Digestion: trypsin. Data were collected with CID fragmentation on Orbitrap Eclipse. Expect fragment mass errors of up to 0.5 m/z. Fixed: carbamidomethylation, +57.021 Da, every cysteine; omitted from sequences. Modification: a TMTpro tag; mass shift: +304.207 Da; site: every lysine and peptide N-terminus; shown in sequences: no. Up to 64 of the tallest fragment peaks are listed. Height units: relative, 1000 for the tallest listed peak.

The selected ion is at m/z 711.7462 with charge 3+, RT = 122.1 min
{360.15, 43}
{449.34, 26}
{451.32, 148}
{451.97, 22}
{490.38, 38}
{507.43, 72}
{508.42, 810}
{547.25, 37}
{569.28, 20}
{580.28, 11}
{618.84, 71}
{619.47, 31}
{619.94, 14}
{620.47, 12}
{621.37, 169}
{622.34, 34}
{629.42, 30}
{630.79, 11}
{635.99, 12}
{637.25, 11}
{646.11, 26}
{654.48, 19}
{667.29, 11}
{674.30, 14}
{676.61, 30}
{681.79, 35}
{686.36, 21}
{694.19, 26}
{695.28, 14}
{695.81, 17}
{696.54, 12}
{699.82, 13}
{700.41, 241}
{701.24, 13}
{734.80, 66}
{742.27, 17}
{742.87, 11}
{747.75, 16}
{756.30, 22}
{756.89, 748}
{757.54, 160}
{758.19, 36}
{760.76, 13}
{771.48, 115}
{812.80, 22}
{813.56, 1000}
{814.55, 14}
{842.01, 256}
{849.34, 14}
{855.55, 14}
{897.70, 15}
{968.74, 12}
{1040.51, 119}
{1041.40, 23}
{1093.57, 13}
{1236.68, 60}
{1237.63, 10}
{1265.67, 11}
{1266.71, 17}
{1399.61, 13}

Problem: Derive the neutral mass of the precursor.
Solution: 2132.217 Da, calculated as (m/z − 1.00728) × 3.

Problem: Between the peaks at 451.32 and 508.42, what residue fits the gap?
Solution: Taking the difference yields 57.10, in agreement with glycine (G), residue mass 57.02.

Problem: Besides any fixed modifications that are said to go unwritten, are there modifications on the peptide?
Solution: Modifications to report: none.

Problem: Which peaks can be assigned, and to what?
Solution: y1 +K = 451.32; y2 +G = 508.42; y3 +L = 621.37; y5^2+ +YL = 449.34; y7^2+ +PV = 547.25; y10^2+ +PGD = 681.79; b4 = 771.48; b7 +PGD = 1040.51; b8^2+ +P = 569.28; b9 +V = 1236.68; b9^2+ = 618.84; b10^2+ +Y = 700.41; b11^2+ +L = 756.89; b12^2+ +L = 813.56; y2-H2O = 490.38; y3 13C = 622.34; b7 13C = 1041.40; b9 13C = 1237.63

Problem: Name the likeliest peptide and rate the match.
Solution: FVGYPGDPVYLLGK (confident)

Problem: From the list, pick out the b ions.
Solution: b4, b7, b8, b9, b10, b11 and b12.